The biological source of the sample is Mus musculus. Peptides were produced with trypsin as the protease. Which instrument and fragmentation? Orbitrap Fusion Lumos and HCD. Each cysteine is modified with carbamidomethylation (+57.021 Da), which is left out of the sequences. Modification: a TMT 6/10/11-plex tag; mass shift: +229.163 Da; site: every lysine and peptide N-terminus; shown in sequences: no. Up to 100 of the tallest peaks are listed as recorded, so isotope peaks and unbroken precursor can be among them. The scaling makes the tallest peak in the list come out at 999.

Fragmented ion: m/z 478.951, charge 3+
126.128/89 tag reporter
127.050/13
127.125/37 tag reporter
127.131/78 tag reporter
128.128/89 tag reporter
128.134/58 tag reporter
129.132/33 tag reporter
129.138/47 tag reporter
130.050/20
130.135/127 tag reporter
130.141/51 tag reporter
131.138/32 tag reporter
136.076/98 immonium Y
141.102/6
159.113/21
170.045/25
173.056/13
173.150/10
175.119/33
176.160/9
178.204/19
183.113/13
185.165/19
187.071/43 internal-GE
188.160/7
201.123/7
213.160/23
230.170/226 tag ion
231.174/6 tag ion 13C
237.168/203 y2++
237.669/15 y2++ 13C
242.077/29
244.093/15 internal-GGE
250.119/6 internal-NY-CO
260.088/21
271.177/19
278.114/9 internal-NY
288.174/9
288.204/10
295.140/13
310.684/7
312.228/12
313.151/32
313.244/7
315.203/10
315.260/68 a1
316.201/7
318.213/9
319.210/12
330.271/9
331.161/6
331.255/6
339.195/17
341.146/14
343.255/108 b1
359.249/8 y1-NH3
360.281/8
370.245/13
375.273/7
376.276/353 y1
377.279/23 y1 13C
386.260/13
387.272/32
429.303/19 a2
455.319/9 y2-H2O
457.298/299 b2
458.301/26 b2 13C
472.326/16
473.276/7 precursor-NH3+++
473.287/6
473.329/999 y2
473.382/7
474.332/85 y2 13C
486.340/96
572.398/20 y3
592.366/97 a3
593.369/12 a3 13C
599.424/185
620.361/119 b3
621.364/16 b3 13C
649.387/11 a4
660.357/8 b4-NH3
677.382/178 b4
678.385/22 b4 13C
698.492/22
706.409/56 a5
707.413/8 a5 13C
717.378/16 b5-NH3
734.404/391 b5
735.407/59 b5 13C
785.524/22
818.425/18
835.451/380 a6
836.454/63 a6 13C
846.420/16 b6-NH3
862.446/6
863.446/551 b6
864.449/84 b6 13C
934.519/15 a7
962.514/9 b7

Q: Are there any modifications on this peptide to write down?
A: No reportable modification.

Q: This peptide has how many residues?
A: The peptide is 9 residues long.

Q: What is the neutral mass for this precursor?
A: The expression (m/z − 1.00728) × 3 evaluates to 1433.831 Da.

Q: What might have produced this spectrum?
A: INYGGEVPK (confident, 99%)

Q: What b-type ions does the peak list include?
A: b1, b2, b3, b4, b5, b6 and b7.

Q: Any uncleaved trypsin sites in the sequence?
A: No missed cleavages.